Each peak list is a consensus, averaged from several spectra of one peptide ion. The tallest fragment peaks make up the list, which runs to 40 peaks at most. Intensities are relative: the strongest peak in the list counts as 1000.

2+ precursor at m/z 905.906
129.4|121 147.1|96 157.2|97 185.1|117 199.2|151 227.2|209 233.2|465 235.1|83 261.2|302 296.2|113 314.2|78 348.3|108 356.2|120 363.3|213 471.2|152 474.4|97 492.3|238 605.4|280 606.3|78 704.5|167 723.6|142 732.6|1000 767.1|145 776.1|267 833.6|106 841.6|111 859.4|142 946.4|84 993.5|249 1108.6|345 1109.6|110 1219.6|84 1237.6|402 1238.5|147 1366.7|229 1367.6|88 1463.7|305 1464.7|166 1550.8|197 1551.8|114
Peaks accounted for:
147.1  y1
363.3  y3
492.3  y4
605.4  y5
704.5  y6
833.6  y7
993.5  y8
1108.6  y9
1237.6  y10
1366.7  y11
1463.7  y12
732.6  y12 2+
1550.8  y13
776.1  y13 2+
261.2  b2
348.3  b3
474.4  y4-H2O
1219.6  y10-H2O
723.6  y12-H2O 2+
767.1  y13-H2O 2+
233.2  a2
606.3  y5 iso1
1109.6  y9 iso1
1238.5  y10 iso1
1367.6  y11 iso1
1464.7  y12 iso1
1551.8  y13 iso1
Peptide: IFSPEEDC[+57.0215]EVIESEK
P(correct): 99%
Molecular formula: C77H119N17O31S | Intensity explained: 80%

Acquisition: Species of origin: Zea mays. MS2 fragmentation method: HCD. Expect fragment mass errors of up to 0.5 m/z.